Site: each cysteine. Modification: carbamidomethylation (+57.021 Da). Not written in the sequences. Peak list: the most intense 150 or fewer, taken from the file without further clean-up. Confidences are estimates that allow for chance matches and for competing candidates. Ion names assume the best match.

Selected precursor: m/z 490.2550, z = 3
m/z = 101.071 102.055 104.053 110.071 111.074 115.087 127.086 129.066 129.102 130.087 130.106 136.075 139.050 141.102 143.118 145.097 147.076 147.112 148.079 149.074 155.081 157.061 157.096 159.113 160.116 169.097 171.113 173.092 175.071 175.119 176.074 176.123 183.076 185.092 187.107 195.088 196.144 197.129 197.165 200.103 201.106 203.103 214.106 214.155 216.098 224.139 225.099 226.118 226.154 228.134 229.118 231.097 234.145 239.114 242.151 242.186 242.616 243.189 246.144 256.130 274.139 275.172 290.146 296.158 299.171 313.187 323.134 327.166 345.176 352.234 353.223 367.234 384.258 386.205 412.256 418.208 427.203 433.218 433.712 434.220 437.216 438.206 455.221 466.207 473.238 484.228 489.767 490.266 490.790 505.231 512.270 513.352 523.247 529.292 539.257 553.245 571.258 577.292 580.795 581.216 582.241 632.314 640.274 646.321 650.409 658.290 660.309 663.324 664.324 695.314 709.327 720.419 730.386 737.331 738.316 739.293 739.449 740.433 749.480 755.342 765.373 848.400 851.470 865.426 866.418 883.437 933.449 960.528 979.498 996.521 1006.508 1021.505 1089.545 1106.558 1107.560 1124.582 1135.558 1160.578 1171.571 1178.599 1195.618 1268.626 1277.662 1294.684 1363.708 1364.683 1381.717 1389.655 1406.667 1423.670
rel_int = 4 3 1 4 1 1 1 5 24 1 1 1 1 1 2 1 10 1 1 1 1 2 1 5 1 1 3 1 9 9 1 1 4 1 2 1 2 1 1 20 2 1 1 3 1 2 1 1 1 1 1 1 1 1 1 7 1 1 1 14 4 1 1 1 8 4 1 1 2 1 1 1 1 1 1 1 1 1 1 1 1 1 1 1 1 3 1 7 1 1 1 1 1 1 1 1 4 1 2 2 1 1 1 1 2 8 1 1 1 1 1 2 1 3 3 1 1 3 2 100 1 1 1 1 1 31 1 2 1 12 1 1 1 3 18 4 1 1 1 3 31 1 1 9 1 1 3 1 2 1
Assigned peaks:
y1: 175.12
y2: 290.15
y3: 427.20
y3^2+: 214.11
y4: 484.23
y4^2+: 242.62
y5: 571.26
y6: 658.29
y7: 755.34
y8: 883.44
y9: 996.52
y10: 1124.58
y11: 1195.62
y12: 1294.68
y13: 1381.72
b2: 175.07
b3: 274.14
b4: 345.18
b5: 473.24
y5-H2O: 553.25
y6-H2O: 640.27
y7-H2O: 737.33
y7-NH3: 738.32
y8-H2O: 865.43
y8-NH3: 866.42
y8-H2O^2+: 433.22
y8-NH3^2+: 433.71
y9-NH3: 979.50
y10-NH3: 1107.56
y11-NH3: 1178.60
y12-NH3: 1277.66
y13-H2O: 1363.71
y13-NH3: 1364.68
b2-H2O: 157.06
b3-H2O: 256.13
b4-H2O: 327.17
b5-H2O: 455.22
a2: 147.08
a3: 246.14
int. VA-CO: 143.12
int. PS-CO: 157.10
int. SV-CO: 159.11
int. SV-H2O: 169.10
int. VA: 171.11
int. PS: 185.09
int. SV: 187.11
int. GH: 195.09
int. AQ: 200.10
int. QI-CO: 214.16
int. KP: 226.15
int. QI: 242.15
int. IK: 242.19
int. VAQ: 299.17
int. AQI: 313.19
int. SVAQ: 386.21
int. VAQI: 412.26
int. PSSGH: 466.21
immonium Q: 101.07
immonium H: 110.07
immonium H 13C: 111.07
a2 13C: 148.08
int. SV-CO 13C: 160.12
b2 13C: 176.07
y1 13C: 176.12
int. AQ 13C: 201.11
int. IK 13C: 243.19
Candidates, best first:
1. SSVAQIKPSSGHDR - 0.99
Chemical formula: C60H101N21O22
Explained intensity: 76%

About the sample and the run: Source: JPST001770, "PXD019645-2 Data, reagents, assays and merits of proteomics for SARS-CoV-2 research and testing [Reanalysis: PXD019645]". Peptides were generated by digestion with trypsin. MS used: Orbitrap Fusion Lumos.